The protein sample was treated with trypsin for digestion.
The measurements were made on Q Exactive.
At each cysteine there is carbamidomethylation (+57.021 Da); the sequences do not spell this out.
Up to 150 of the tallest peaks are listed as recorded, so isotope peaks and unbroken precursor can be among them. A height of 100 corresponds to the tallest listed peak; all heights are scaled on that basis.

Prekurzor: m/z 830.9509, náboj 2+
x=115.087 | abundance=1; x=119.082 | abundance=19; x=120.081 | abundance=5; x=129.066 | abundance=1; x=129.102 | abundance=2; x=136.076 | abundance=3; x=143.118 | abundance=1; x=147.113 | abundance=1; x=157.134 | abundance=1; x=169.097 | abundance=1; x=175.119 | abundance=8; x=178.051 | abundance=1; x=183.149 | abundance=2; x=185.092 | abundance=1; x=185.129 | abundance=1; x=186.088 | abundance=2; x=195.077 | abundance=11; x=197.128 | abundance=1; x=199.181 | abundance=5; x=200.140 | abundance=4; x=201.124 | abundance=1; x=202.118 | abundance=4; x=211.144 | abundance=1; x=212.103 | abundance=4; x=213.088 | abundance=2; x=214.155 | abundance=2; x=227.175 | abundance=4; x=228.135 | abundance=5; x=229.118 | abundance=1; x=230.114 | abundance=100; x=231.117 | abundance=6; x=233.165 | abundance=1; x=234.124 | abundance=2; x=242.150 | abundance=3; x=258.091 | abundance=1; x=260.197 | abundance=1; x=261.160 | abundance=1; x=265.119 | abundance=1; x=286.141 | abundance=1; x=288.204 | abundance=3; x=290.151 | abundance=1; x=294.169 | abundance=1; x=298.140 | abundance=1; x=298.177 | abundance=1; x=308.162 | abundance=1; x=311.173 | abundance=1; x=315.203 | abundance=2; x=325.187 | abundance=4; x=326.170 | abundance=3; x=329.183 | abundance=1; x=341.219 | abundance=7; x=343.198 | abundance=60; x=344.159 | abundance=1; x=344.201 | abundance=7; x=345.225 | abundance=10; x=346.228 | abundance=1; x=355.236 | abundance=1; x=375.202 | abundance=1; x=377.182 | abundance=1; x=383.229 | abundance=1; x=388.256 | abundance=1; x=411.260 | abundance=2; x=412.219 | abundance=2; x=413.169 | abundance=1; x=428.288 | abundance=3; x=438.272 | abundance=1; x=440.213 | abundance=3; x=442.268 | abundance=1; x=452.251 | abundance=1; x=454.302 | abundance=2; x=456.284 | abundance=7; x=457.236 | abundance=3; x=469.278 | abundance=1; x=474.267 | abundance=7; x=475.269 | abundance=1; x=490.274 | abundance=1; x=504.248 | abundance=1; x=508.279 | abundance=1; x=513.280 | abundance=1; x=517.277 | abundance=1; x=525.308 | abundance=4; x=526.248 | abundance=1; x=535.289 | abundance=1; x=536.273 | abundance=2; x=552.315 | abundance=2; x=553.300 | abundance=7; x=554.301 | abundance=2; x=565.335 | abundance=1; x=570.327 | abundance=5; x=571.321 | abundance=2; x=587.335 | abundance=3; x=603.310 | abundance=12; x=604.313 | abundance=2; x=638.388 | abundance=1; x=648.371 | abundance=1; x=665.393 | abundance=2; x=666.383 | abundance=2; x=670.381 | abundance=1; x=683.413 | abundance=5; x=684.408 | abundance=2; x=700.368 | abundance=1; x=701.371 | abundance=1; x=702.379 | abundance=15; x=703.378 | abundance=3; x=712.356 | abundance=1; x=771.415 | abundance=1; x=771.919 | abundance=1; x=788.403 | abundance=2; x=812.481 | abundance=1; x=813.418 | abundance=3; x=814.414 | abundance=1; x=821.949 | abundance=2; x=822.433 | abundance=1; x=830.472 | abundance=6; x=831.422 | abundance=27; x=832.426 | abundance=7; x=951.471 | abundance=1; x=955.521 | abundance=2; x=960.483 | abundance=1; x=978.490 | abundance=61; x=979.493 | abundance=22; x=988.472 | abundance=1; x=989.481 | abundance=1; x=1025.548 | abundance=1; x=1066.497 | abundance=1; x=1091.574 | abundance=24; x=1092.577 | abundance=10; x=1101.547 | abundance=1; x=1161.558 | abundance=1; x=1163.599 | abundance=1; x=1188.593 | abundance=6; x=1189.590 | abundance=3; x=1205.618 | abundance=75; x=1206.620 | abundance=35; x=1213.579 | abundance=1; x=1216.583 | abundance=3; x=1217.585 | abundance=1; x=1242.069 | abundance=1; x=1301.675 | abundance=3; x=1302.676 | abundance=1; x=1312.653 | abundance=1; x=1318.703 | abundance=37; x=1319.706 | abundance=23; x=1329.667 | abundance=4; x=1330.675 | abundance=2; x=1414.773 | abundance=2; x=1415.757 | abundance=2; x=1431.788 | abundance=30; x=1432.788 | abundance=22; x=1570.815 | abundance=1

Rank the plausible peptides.
TQLINLFEVEEGIR
Chance of being right: 0.99

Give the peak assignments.
175.119: y1; 288.204: y2; 345.225: y3; 474.267: y4; 603.310: y5; 702.379: y6; 978.490: y8; 1091.574: y9; 1205.618: y10; 1318.703: y11; 1431.788: y12; 230.114: b2; 343.198: b3; 456.284: b4; 570.327: b5; 683.413: b6; 813.418: y7-H2O; 960.483: y8-H2O; 1188.593: y10-NH3; 1301.675: y11-NH3; 1414.773: y12-NH3; 771.415: y13-H2O++; 212.103: b2-H2O; 213.088: b2-NH3; 325.187: b3-H2O; 326.170: b3-NH3; 438.272: b4-H2O; 552.315: b5-H2O; 553.300: b5-NH3; 665.393: b6-H2O; 666.383: b6-NH3; 202.118: a2; 315.203: a3; 428.288: a4; 821.949: p-H2O++; 822.433: p-NH3++; 199.181: int. LI-CO; 200.140: int. IN-CO; 201.124: int. EV-CO; 214.155: int. QL-CO; 227.175: int. LI; 228.135: int. IN; 229.118: int. EV; 233.165: int. LF-CO; 242.150: int. QL; 261.160: int. LF; 341.219: int. LIN; 355.236: int. QLI; 375.202: int. NLF; 454.302: int. LINL; 469.278: int. QLIN; 504.248: int. NLFE; 120.081: imm F; 231.117: b2 isotope; 344.201: b3 isotope; 346.228: y3 isotope; 475.269: y4 isotope; 554.301: b5-NH3 isotope; 571.321: b5 isotope; 604.313: y5 isotope; 684.408: b6 isotope; 703.378: y6 isotope; 771.919: y13-H2O++ isotope; 814.414: y7-H2O isotope; 979.493: y8 isotope; 1092.577: y9 isotope; 1189.590: y10-NH3 isotope; 1206.620: y10 isotope; 1302.676: y11-NH3 isotope; 1319.706: y11 isotope; 1415.757: y12-NH3 isotope; 1432.788: y12 isotope

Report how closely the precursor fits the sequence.
The mass error is +2.4 ppm, as the calculated m/z is 830.9489.

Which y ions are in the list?
y1, y2, y3, y4, y5, y6, y8, y9, y10, y11 and y12.

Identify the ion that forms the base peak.
What appears at m/z 230.114 is b2, namely the first 2 residues (TQ), charge 1+.

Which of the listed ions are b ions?
b2, b3, b4, b5 and b6.